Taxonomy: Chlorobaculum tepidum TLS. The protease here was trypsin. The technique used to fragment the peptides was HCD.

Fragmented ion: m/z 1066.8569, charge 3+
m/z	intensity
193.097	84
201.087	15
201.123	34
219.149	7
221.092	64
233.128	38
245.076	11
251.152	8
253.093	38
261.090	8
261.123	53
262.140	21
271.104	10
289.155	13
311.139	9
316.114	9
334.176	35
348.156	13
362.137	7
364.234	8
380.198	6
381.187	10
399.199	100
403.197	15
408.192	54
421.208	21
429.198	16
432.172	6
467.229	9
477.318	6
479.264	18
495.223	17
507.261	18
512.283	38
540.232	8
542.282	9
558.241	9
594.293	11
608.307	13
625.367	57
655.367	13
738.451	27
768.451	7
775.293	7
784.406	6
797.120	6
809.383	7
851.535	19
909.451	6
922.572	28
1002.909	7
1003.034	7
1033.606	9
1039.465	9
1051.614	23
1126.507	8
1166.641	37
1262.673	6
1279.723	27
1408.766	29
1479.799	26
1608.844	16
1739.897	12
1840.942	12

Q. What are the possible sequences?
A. GYLSPYFVTNSETMEAELDEALILIHDK [very high, 99%]

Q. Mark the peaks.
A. y2 262.140, y3 399.199, y4 512.283, y5 625.367, y6 738.451, y7 851.535, y8 922.572, y9 1051.614, y10 1166.641, y11 1279.723, y12 1408.766, y13 1479.799, y14 1608.844, y15 1739.897, y16 1840.942, b2 221.092, b3 334.176, b4 421.208, y3-H2O 381.187, y9-H2O 1033.606, b4-H2O 403.197, b8-H2O 909.451, a2 193.097, internal-EA 201.087, internal-LS 201.123, internal-PY-CO 233.128, internal-DE 245.076, internal-IH 251.152, internal-HD 253.093, internal-ME 261.090, internal-PY 261.123, internal-YF 311.139, internal-DEA 316.114, internal-SPY 348.156, internal-ETM 362.137, internal-LIH 364.234, internal-PYF 408.192, internal-AELD 429.198, internal-TNSE 432.172, internal-ILIH 477.318, internal-LIHD 479.264, internal-SPYF 495.223, internal-PYFV 507.261, internal-PYFVT 608.307